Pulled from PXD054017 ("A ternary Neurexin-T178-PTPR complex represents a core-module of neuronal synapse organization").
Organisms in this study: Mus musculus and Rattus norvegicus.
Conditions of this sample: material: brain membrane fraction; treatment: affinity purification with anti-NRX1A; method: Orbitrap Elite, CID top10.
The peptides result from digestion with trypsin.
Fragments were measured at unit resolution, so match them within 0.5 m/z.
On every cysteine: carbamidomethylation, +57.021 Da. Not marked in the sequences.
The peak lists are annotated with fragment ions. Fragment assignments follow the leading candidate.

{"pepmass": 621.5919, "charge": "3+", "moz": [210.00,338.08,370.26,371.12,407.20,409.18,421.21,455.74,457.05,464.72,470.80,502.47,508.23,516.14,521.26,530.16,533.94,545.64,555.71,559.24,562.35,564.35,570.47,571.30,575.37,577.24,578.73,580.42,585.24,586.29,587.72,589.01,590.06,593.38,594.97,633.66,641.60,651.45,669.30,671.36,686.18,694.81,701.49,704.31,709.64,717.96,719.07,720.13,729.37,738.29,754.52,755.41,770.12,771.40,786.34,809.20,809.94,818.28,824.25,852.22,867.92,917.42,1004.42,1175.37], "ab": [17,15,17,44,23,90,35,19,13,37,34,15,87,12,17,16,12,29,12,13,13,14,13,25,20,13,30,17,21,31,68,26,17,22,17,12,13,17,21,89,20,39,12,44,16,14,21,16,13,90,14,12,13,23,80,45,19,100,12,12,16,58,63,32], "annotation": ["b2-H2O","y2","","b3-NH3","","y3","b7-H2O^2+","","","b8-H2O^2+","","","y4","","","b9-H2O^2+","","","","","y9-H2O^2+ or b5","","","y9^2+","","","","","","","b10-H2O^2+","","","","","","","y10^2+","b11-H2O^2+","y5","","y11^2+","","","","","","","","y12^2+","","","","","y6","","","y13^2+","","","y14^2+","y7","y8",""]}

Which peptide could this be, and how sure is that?
QVCSSCHSMDYVAYR (confidence 99%)